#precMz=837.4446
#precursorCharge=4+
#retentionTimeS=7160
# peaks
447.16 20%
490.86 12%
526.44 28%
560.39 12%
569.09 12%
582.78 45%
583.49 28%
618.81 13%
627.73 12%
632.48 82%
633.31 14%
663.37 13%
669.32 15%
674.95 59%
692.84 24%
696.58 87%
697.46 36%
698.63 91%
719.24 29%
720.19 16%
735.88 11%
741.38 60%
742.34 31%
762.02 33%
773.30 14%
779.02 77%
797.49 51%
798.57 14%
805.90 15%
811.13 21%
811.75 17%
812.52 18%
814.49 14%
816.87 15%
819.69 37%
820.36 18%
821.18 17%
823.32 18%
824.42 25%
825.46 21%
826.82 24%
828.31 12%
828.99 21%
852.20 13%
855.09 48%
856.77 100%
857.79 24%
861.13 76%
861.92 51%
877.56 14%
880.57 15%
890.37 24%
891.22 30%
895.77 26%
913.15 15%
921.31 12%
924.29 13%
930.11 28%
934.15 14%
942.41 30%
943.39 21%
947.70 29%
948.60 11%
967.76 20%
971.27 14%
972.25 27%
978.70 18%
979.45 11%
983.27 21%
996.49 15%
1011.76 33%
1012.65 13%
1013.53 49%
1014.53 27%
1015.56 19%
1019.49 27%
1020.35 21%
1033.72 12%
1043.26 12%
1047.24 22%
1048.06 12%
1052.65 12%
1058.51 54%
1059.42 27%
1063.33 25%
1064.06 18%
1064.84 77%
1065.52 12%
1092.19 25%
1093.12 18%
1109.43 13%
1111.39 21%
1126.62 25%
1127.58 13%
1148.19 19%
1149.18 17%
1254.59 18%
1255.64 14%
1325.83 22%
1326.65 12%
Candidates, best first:
1. [+304.2071]-K[+304.2071]ENALVQMADANQAQLAMNHLSGQR (99%)
Mods: a TMTpro tag on the N-terminus and a TMTpro tag on K1; Molecular formula: C128[13C]14H238N40[15N]4O44S2; Error: -1.1 ppm; Bond coverage: 16 of 24; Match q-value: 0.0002; Source protein: Polypyrimidine tract-binding protein 3 (PTBP3, O95758); Organism: Homo sapiens; Observed mass: 3345.749 Da; Order taken from the database: K1-N3, A4-L5, A11-N12, M18-H20, S22-Q24
Ions assigned: [(447.16, "y4"), (490.86, "b3²⁺"), (560.39, "y5"), (582.78, "b5²⁺"), (632.48, "b6²⁺"), (663.37, "y12²⁺"), (696.58, "b7²⁺"), (762.02, "b8²⁺"), (797.49, "b9²⁺"), (819.69, "y15²⁺"), (855.09, "b10²⁺"), (877.56, "y16²⁺"), (913.15, "y17²⁺"), (942.41, "y8"), (943.39, "y8 iso1"), (947.70, "b12²⁺"), (978.70, "y18²⁺"), (1011.76, "b13²⁺"), (1013.53, "y9"), (1014.53, "y9 iso1"), (1047.24, "b14²⁺"), (1058.51, "b24³⁺"), (1092.19, "y20²⁺"), (1111.39, "b15²⁺"), (1126.62, "y10"), (1127.58, "y10 iso1"), (1254.59, "y11"), (1255.64, "y11 iso1"), (1325.83, "b19²⁺ or y12")]

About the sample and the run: Sampled organism(s): Homo sapiens. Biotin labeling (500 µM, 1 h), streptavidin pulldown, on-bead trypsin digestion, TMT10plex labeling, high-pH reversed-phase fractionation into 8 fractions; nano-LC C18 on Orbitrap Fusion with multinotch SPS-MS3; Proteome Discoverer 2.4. Sample conditions: strain: HEK293A; material: cells; extract: streptavidin pulldown of biotinylated proteins; multiplexed conditions: Galphaq(Q209L)-TurboID, Galphaq(wild type)-TurboID, TurboID-CaaX control. The peptides come from proteins digested with trypsin. Instrument: Orbitrap Fusion; fragmentation: CID. The fragment scans are low resolution (about ±0.5 m/z).